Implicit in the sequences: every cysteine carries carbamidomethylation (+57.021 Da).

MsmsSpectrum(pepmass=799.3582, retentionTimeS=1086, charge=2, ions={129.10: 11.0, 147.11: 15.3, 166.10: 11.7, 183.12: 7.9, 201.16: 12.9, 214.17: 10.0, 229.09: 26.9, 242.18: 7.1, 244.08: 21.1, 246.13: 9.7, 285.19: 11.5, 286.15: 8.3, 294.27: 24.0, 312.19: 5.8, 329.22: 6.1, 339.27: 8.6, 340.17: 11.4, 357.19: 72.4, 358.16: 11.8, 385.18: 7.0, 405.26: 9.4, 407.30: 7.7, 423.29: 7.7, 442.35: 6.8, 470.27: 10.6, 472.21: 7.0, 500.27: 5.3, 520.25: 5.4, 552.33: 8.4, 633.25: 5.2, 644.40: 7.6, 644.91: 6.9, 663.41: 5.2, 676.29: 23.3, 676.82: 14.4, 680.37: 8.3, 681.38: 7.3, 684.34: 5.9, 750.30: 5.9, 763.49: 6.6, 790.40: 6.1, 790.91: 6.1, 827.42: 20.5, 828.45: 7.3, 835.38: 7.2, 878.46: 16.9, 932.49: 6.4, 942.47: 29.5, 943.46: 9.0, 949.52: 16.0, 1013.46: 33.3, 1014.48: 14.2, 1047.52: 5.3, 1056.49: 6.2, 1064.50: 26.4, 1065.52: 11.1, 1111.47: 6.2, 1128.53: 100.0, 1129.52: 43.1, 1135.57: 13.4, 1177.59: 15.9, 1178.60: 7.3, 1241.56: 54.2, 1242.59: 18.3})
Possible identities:
1. LDQLDADM[Oxidation]QEEFK | 0.99
Modified residues: oxidation on M8
Calculated monoisotopic mass: 1596.6978 Da
Precursor error: +2.6 ppm
Matched intensity: 66%
Bond coverage: 11 of 12
Protein: A-type ATP synthase subunit A (atpA, A9A2R0)
Protein positions: 571-583
Neutral mass: 1596.702 Da
Residues whose order the peaks leave open: L1-D2
Peak annotations: 147.11 y1+, 294.27 y2+, 423.29 y3+, 552.33 y4+, 680.37 y5+, 827.42 y6+, 942.47 y7+, 1013.46 y8+, 1128.53 y9+, 1241.56 y10+, 229.09 b2+, 357.19 b3+, 470.27 b4+, 129.10 y1-H2O+, 663.41 y5-NH3+, 1111.47 y9-NH3+, 676.29 y11-H2O++, 339.27 b3-H2O+, 340.17 b3-NH3+, 201.16 a2+, 329.22 a3+, 442.35 a4+, 405.26 y3-H2O+ or y6-H2O++, 790.40 precursor-H2O++, 358.16 b3+ isotope, 828.45 y6+ isotope, 943.46 y7+ isotope, 1014.48 y8+ isotope, 1129.52 y9+ isotope, 1242.59 y10+ isotope

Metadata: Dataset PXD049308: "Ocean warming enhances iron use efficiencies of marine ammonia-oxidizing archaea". organism=Nitrosopumilus maritimus SCM1. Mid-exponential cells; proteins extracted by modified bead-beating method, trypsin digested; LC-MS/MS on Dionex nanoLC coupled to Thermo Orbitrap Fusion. Conditions of this sample: strain: SCM1; material: whole cells; medium: trace metal clean medium with 1 mM ammonia. Cleavage enzyme: trypsin. The instrument used was Orbitrap Fusion. Fragment m/z values are accurate only to about 0.5.